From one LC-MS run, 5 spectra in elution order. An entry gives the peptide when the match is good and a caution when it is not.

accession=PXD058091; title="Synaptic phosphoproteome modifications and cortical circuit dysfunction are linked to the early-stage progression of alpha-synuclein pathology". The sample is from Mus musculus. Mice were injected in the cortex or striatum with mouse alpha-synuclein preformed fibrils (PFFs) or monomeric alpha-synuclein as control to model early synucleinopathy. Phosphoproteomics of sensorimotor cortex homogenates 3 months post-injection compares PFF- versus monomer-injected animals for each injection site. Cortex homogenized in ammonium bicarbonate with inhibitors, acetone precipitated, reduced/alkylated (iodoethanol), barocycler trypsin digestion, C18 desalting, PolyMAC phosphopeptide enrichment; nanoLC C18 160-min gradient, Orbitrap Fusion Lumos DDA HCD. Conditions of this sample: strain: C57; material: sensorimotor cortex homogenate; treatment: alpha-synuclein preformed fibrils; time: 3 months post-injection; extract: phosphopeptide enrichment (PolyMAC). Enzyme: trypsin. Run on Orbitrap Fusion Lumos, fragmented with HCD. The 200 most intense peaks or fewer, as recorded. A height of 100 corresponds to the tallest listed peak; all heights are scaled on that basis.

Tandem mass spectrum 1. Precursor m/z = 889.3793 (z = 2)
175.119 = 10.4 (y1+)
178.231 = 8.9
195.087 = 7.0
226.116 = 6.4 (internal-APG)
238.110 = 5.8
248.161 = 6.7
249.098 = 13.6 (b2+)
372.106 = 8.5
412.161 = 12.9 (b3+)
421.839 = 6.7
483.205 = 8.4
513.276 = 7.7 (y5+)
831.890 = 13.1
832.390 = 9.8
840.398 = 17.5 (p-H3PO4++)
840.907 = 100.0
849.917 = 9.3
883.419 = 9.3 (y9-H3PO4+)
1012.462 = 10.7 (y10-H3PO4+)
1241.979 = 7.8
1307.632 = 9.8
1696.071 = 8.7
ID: (pyro)-QHYQKETES(ph)APGSPR - 0.55; or (pyro)-QHYQKET(ph)ESAPGSPR - 0.25; or (pyro)-QHYQKETESAPGS(ph)PR - 0.05
Positional isomers that this scan does not fully resolve.

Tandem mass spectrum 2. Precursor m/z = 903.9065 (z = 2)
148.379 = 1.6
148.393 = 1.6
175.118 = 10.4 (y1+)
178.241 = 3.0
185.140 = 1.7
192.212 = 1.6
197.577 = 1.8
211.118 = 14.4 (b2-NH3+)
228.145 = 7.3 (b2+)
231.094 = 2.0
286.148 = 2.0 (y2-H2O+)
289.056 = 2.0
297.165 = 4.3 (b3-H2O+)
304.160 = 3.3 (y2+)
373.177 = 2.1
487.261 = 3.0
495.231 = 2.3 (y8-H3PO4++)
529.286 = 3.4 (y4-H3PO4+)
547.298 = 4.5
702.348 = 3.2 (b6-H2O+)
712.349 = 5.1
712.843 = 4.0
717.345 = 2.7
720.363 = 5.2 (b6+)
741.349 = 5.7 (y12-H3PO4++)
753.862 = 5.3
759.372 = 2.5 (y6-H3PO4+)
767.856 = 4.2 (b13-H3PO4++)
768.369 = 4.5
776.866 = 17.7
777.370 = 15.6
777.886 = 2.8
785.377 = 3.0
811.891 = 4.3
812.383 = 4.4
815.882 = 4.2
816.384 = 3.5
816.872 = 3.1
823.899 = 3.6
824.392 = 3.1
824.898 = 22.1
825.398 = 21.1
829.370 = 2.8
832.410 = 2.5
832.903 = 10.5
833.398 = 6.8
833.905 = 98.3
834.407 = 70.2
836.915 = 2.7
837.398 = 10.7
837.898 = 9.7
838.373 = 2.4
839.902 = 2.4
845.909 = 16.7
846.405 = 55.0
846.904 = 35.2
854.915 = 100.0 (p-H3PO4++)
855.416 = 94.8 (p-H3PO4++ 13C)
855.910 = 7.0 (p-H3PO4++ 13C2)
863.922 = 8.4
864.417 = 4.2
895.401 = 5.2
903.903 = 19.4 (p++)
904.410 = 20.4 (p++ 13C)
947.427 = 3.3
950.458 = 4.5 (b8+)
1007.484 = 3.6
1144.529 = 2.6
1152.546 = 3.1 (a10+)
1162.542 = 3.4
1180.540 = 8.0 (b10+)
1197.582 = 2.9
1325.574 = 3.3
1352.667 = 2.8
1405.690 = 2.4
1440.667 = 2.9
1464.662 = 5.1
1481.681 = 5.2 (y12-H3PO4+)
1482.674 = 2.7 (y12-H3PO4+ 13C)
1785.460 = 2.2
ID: ARSYIETETES(ph)RER - 0.85; or ARSYIETET(ph)ESRER - 0.05
Positional isomers that this scan does not fully resolve.

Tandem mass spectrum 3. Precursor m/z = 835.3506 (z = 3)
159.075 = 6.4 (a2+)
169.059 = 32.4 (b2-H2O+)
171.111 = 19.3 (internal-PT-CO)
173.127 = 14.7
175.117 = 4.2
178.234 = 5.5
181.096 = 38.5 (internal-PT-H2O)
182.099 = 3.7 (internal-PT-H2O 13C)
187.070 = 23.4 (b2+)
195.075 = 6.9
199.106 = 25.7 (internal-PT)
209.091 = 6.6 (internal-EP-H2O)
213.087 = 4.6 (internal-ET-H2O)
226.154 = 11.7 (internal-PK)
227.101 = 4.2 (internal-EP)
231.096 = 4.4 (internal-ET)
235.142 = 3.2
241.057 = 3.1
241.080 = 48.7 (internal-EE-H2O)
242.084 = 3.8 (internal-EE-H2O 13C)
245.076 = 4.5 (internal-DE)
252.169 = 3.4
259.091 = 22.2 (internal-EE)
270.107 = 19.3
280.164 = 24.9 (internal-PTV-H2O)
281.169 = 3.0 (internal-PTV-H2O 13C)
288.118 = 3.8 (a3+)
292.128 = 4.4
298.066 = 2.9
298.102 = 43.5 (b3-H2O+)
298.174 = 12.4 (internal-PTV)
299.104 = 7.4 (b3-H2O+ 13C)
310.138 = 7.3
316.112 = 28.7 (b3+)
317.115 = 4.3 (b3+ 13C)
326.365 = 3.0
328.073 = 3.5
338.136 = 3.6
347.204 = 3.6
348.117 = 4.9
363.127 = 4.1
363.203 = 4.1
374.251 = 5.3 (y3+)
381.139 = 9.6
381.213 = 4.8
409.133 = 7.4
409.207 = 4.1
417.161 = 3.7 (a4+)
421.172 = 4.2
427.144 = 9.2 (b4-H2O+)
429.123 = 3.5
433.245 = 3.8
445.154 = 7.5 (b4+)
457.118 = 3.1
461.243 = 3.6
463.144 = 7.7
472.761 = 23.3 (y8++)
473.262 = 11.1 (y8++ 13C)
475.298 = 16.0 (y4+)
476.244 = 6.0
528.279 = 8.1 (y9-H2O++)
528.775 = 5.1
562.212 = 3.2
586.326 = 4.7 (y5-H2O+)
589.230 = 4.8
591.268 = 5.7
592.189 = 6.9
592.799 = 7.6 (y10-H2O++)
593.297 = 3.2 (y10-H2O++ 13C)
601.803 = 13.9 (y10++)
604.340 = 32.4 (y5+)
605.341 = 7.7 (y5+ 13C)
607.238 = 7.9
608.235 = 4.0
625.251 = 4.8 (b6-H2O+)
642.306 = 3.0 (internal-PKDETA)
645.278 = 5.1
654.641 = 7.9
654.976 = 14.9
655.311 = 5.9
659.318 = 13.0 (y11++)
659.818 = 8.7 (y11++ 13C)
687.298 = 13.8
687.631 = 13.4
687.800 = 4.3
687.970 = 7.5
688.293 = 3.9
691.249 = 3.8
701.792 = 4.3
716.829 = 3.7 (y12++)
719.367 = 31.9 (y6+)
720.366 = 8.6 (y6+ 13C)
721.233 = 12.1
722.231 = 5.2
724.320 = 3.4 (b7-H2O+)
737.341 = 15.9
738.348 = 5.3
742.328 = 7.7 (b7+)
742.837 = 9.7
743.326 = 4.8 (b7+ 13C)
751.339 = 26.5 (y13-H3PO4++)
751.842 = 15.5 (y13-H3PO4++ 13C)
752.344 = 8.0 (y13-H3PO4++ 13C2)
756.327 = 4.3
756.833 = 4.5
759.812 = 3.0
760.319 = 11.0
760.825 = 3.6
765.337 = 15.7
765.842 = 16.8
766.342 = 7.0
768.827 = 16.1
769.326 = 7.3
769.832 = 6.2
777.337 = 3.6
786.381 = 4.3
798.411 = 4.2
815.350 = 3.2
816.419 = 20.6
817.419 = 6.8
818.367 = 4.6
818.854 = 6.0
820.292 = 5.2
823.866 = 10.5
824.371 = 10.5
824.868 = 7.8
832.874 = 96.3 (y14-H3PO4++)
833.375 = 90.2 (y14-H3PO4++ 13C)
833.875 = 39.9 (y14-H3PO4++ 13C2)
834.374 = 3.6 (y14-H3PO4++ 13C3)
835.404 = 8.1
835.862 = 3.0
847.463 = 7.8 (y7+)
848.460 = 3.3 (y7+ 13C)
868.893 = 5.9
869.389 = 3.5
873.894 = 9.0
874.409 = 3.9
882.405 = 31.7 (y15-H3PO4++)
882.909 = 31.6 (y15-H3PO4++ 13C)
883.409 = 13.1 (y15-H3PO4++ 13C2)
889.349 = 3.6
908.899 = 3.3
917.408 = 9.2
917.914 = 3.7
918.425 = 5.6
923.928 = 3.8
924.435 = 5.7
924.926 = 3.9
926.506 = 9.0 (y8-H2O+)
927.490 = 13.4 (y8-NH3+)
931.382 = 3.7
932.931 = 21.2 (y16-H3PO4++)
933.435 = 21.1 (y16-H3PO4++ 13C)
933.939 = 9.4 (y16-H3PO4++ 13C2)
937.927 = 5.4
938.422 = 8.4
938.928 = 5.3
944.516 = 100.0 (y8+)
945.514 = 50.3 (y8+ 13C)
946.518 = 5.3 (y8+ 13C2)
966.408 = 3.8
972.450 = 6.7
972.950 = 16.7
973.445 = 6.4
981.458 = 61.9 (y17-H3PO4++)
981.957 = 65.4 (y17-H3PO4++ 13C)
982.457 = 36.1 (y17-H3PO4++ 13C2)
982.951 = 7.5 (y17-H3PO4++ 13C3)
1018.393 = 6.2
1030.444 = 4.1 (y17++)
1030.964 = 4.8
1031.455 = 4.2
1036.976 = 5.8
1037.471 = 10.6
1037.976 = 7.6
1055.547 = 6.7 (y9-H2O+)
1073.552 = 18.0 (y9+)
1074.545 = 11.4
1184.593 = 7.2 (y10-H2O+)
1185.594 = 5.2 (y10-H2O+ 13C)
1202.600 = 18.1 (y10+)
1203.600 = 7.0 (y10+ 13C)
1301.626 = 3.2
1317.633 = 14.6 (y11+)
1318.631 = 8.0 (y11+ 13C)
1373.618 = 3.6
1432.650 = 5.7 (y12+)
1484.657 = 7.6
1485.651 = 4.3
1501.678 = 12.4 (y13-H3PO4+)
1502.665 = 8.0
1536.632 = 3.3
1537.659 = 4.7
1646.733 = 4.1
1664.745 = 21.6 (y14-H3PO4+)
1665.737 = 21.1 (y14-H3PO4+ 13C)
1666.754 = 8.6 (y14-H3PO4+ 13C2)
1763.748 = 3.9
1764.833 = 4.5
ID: EGEEPTVYS(ph)DDEEPKDETARK - 0.99

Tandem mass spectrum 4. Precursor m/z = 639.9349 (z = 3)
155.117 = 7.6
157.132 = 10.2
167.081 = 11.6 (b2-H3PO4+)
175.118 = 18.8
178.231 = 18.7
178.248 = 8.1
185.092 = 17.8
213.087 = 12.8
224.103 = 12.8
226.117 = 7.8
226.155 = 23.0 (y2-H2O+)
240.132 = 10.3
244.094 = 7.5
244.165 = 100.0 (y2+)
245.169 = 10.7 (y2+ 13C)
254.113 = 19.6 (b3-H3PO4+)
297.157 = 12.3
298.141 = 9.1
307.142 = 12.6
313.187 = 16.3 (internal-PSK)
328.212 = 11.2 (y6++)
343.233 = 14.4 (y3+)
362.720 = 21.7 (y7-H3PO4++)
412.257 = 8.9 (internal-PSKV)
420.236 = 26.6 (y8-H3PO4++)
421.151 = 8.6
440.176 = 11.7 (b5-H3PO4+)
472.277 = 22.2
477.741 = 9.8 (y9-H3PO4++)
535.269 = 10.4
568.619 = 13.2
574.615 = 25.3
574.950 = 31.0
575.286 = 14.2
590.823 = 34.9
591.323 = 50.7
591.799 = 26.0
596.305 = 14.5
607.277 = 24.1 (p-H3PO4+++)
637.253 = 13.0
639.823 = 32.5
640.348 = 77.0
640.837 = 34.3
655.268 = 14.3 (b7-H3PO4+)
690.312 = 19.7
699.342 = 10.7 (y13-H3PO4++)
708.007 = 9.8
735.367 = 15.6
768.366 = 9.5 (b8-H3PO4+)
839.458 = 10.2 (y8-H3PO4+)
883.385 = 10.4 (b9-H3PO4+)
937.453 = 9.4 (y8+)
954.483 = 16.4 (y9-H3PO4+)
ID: S(ph)PSADQSLDDS(ph)PSKVPK - 0.75; or SPS(ph)ADQSLDDS(ph)PSKVPK - 0.15
Positional isomers that this scan does not fully resolve.

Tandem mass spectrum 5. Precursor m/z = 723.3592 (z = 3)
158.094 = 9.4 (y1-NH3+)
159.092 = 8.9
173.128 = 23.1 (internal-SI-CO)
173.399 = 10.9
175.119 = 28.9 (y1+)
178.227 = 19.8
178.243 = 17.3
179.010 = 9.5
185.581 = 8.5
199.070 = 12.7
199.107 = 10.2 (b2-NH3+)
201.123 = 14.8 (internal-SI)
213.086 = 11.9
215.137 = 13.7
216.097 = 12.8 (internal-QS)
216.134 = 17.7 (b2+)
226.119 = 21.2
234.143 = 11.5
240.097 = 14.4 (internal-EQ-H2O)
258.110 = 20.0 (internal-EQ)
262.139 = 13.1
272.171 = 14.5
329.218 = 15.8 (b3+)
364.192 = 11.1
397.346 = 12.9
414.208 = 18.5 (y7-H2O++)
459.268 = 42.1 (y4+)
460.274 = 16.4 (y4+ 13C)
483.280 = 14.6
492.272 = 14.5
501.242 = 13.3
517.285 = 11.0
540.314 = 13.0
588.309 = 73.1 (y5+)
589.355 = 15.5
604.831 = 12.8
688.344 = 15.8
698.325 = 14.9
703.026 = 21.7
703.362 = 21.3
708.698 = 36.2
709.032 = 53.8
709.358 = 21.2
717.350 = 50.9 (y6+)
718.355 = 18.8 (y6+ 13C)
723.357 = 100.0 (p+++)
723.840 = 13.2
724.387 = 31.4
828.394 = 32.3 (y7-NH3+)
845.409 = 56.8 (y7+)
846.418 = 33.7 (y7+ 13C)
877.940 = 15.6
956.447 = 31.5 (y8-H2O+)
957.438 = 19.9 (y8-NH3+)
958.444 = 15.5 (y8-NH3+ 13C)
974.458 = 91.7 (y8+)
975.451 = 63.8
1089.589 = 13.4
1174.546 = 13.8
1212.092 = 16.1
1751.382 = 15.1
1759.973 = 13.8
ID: SKLKS(ph)IEQSIEQEEGLNR - 0.55; or SKLKSIEQS(ph)IEQEEGLNR - 0.45
Positional isomers that this scan does not fully resolve.